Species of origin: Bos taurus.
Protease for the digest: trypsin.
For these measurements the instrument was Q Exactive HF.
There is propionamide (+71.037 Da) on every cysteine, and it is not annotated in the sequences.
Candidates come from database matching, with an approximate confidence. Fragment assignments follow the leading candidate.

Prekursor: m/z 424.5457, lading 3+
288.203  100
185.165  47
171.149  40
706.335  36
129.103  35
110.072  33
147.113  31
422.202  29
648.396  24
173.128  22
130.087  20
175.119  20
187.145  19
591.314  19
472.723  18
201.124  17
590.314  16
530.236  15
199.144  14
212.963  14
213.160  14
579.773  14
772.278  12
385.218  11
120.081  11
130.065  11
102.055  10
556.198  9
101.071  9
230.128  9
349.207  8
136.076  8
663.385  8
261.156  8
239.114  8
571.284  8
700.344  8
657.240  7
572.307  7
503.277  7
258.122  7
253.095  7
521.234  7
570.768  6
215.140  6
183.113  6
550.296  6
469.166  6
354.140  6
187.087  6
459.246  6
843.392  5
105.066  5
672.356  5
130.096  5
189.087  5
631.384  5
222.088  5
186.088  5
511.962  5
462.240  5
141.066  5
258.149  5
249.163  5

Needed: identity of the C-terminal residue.
That is arginine (R).

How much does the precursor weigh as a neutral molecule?
M = (m/z − 1.00728) × 3 = 1270.615 Da.

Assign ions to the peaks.
175.119: y1; 288.203: y2; 591.314: y5; 706.335: y6; 843.392: y7; 422.202: y7²⁺; 472.723: y8²⁺; 530.236: y9²⁺; 579.773: y10²⁺; 213.160: b2; 385.218: y3-H2O; 521.234: y9-H2O²⁺; 570.768: y10-H2O²⁺; 185.165: a2; 189.087: int. ST; 239.114: int. TH; 253.095: int. HD; 354.140: int. DTH; 469.166: int. DTHD; 110.072: imm. H

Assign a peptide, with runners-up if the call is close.
LVDTHDSTDLR
Conf.: 99%

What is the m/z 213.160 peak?
Ion b2 is the peak at m/z 213.160: the first 2 residues (LV), charge 1+.

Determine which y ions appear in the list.
y1, y2, y5, y6, y7, y8, y9 and y10.

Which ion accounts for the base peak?
mz=288.203; ion=y2; description=the last 2 residues (LR), charge 1+

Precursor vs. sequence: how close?
Using the theoretical m/z of 424.5457, one obtains an error of -0.1 ppm.